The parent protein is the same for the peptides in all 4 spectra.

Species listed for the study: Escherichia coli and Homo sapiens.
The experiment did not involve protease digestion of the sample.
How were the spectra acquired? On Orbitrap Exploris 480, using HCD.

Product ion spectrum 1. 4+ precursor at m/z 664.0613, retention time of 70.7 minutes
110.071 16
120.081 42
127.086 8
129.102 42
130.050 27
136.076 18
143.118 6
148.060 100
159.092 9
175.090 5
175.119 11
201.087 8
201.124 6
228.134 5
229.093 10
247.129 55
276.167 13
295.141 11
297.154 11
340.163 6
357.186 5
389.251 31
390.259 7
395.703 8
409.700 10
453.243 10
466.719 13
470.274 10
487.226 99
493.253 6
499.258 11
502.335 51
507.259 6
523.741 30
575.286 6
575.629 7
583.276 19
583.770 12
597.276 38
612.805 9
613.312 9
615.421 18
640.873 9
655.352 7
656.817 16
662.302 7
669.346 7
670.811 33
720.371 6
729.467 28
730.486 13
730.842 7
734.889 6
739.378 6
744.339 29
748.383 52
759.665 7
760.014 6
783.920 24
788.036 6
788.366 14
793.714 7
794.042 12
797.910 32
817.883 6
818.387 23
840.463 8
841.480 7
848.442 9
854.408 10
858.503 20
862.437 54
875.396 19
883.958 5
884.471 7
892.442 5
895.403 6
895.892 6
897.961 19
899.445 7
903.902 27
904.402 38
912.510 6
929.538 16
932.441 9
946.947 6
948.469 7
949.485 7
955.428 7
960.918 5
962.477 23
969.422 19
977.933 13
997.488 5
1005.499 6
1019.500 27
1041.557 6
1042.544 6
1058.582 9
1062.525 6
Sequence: SQRDPPHNNFFFFDGMKGNGIVE
Posterior probability: 99%
Not ruled out: nothing close
Fragment assignments:
y1: 148.060
y2: 247.129
y10: 1019.500
y11 2+: 583.770
y13 2+: 730.842
b4: 487.226
b7: 818.387
b7 2+: 409.700
b8: 932.441
b8 2+: 466.719
b9 2+: 523.741
b10 2+: 597.276
b11 2+: 670.811
b12 2+: 744.339
b13 2+: 817.883
b14 2+: 875.396
b15 2+: 903.902
b16 2+: 969.422
y1-H2O: 130.050
y17-H2O 2+: 977.933
b11-NH3 2+: 662.302
b15-NH3 2+: 895.403
b16-NH3 2+: 960.918
internal NN: 229.093
internal KGNG: 357.186
imm(H): 110.071
imm(F): 120.081
b15 2+ iso1: 904.402

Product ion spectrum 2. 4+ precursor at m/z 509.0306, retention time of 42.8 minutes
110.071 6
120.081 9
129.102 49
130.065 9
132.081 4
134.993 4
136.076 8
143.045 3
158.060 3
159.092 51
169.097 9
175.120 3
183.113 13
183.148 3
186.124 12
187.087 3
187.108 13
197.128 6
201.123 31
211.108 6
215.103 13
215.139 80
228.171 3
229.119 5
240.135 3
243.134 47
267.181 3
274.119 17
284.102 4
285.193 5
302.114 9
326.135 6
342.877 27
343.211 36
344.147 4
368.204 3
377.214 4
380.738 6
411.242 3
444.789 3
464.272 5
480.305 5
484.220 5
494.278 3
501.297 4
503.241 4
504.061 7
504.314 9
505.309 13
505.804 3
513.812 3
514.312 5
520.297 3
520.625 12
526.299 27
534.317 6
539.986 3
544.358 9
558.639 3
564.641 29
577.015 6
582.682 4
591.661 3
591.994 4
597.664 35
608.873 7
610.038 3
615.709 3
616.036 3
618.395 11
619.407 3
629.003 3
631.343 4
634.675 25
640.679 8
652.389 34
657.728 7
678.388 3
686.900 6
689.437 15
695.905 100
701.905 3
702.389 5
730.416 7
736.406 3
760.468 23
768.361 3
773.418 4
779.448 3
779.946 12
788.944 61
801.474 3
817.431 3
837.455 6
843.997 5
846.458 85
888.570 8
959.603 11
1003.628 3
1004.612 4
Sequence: LEVDWSSEKAKAALKRTT
Posterior probability: 99%
Not ruled out: nothing close
Fragment assignments:
y3: 377.214
y4: 505.309
y5: 618.395
y6: 689.437
y7: 760.468
y7 2+: 380.738
y8: 888.570
y8 2+: 444.789
y9: 959.603
y9 2+: 480.305
y11 2+: 608.873
y12 2+: 652.389
y13 2+: 695.905
y13 3+: 464.272
y14 2+: 788.944
y14 3+: 526.299
y15 2+: 846.458
y15 3+: 564.641
y16 3+: 597.664
y17 3+: 640.679
b2: 243.134
y13-H2O 2+: 686.900
y14-H2O 2+: 779.946
y15-H2O 2+: 837.455
a2: 215.139
internal VD-CO: 187.108
internal EV-CO: 201.123
internal EV-H2O: 211.108
internal VD: 215.103
internal EV: 229.119
internal WS: 274.119
internal DW: 302.114
internal EVD-H2O: 326.135
internal EVD: 344.147
imm(W): 159.092

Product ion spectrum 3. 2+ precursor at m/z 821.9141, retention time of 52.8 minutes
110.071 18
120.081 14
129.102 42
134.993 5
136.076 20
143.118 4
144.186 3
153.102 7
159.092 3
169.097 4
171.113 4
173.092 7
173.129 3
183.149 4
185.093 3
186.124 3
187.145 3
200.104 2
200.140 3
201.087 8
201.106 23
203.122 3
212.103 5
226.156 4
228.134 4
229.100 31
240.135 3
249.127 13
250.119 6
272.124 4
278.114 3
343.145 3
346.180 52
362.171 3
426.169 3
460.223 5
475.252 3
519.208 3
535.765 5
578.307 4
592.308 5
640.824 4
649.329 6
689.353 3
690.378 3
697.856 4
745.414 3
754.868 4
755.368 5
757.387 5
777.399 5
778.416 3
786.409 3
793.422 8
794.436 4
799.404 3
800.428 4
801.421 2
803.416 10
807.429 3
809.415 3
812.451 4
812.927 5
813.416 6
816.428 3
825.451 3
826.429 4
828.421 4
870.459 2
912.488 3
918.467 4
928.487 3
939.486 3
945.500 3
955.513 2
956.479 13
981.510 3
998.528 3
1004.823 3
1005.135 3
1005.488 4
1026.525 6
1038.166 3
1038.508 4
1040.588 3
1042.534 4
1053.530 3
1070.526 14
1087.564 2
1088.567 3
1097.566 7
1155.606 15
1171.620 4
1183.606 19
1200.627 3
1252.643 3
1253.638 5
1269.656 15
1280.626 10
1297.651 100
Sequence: AEASLERAQNLNPMV
Posterior probability: 99%
Not ruled out: nothing close
Fragment assignments:
y2: 249.127
y3: 346.180
y4: 460.223
b2: 201.087
b3: 272.124
b7: 757.387
b8: 828.421
b9: 956.479
b10: 1070.526
b10 2+: 535.765
b11: 1183.606
b11 2+: 592.308
b12: 1297.651
b12 2+: 649.329
b13 2+: 697.856
b12-NH3: 1280.626
b14-NH3 2+: 754.868
a2: 173.092
a8: 800.428
a9: 928.487
a10: 1042.534
a11: 1155.606
a12: 1269.656
internal AQ: 200.104
internal NL-CO: 200.140
internal PM-CO: 201.106
internal NP: 212.103
internal NL: 228.134
internal PM: 229.100
internal NPM: 343.145
b14-NH3 2+ iso1: 755.368

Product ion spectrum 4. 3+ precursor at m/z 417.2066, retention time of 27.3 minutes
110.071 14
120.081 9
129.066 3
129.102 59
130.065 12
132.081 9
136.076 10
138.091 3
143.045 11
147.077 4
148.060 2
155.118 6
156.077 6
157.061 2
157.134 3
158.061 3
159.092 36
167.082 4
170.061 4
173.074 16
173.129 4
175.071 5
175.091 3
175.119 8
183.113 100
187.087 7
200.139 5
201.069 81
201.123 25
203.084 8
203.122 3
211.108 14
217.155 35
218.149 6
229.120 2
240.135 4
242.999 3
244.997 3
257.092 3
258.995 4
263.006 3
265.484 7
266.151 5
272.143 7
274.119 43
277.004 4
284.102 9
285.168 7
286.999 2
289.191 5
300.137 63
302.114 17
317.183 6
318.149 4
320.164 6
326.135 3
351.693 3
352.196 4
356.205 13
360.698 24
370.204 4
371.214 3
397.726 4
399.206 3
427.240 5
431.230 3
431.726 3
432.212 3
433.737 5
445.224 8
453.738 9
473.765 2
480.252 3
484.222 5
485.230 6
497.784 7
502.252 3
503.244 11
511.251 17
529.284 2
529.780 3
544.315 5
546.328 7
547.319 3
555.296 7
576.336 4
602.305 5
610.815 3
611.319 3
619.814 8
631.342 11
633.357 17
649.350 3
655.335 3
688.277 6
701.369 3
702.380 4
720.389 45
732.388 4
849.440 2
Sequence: EVDWSSEKAKA
Posterior probability: 99%
Not ruled out: nothing close
Fragment assignments:
y2: 218.149
y3: 289.191
y5: 546.328
y6: 633.357
y6 2+: 317.183
y7: 720.389
y7 2+: 360.698
y8 2+: 453.738
y9 2+: 511.251
b2: 229.120
y2-H2O: 200.139
y7-H2O: 702.380
y7-H2O 2+: 351.693
y8-NH3 2+: 445.224
y9-H2O 2+: 502.252
b2-H2O: 211.108
b3-H2O: 326.135
a2: 201.123
internal SSEK: 432.212
imm(W): 159.092

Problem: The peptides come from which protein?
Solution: SUMO-activating enzyme subunit 1 (SAE1, Q9UBE0, Homo sapiens).

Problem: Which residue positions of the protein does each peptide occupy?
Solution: AEASLERAQNLNPMV (92-106), LEVDWSSEKAKAALKRTT (220-237), EVDWSSEKAKA (221-231), SQRDPPHNNFFFFDGMKGNGIVE (319-341).

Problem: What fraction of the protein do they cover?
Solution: 16%, that is 56 of 346 residues.